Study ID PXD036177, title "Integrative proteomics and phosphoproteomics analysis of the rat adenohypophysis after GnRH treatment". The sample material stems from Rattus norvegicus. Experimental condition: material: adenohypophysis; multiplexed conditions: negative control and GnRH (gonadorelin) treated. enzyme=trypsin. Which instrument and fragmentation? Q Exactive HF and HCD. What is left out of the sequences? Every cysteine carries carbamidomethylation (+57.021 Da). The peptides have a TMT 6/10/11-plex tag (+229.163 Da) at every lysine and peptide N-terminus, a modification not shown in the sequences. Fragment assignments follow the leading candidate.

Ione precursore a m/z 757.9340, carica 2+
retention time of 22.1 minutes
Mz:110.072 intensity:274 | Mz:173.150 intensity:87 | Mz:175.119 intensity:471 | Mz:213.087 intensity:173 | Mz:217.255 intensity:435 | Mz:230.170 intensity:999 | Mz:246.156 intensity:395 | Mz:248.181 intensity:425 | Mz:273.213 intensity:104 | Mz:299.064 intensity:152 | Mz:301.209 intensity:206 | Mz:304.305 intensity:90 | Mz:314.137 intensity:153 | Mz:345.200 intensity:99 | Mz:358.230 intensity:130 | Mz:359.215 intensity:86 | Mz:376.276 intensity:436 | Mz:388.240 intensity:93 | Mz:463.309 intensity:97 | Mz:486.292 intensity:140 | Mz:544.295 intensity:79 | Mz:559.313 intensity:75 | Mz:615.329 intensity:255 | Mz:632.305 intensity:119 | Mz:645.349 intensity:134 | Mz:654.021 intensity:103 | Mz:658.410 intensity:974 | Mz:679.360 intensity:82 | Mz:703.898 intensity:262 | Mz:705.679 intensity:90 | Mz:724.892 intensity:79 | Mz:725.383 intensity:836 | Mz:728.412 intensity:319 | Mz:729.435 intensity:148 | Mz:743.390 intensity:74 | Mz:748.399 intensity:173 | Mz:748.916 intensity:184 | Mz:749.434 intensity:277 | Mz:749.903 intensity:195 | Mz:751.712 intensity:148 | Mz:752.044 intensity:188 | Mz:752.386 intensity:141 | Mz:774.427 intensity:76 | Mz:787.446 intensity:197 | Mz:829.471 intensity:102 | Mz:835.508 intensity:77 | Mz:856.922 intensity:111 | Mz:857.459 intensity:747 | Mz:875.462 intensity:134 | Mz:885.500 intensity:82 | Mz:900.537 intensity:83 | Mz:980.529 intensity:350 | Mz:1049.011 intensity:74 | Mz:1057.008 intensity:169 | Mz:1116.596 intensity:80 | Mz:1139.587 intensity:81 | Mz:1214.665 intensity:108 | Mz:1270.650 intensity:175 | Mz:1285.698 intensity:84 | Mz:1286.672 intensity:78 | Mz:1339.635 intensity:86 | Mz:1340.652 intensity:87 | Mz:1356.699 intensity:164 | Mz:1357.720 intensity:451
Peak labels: {"376.28": "y1 +K", "658.41": "y4 +PGQ", "787.45": "y5 +E", "900.54": "y6 +L", "1214.67": "y9 +GQE", "301.21": "b1 +A", "358.23": "b2 +G", "486.29": "b3 +Q", "615.33": "b4 +E", "728.41": "b5 +L", "857.46": "b6 +E", "1139.59": "b9 +PGQ", "273.21": "a1", "748.92": "p-18^2+", "749.43": "p-17^2+", "230.17": "cleaved tag"}
Leading candidate: AGQELEPGQK
Confidence in the match: confident
Modifications: only the fixed ones | Elemental formula: C60[13C]8H113N15[15N]2O21 | Calculated monoisotopic mass: 1513.8506 Da | Share of listed intensity explained: 39% | Bond coverage: 7 of 9 | Precursor neutral mass: 1513.853 Da